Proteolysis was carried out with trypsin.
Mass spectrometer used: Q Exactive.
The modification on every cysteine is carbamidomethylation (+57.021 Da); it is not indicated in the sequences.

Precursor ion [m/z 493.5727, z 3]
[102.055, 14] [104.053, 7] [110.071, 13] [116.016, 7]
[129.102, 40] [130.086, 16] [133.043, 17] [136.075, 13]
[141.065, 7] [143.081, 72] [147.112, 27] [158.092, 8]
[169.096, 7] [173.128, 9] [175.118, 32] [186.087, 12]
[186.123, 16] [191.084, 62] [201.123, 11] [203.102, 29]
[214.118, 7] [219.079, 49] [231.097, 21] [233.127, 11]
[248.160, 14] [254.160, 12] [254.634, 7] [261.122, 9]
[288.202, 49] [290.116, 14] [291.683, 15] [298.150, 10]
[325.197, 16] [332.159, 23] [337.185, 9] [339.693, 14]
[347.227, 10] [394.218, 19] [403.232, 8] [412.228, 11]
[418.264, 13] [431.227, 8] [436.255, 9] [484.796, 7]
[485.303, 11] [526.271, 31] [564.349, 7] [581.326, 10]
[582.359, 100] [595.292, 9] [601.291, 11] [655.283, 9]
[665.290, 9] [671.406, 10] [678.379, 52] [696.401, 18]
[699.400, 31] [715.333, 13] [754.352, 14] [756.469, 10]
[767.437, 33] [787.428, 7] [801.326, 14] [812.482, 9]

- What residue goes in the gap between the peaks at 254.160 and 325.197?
  The difference is 71.037, which corresponds to alanine (A), residue mass 71.037.

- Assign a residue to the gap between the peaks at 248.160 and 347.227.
  Measured gap 99.067 versus residue mass 99.068: a match to valine (V).

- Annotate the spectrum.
  147.112 y1; 248.160 y2; 347.227 y3; 418.264 y4; 581.326 y5; 678.379 y6; 339.693 y6++; 254.160 b2; 325.197 b3; 412.228 b4; 526.271 b5; 801.326 b7; 129.102 y1-H2O; 130.086 y1-NH3; 201.123 y4-NH3++; 394.218 b4-H2O; 254.634 b5-H2O++; 332.159 internal PYA; 431.227 internal PYAV; 133.043 imm. C(cam); 136.075 imm. Y

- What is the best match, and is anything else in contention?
  1. RPASNCDPYAVTK | 99%

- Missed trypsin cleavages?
  No, none.

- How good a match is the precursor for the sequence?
  We calculate m/z 493.5734, so the error is -1.4 ppm.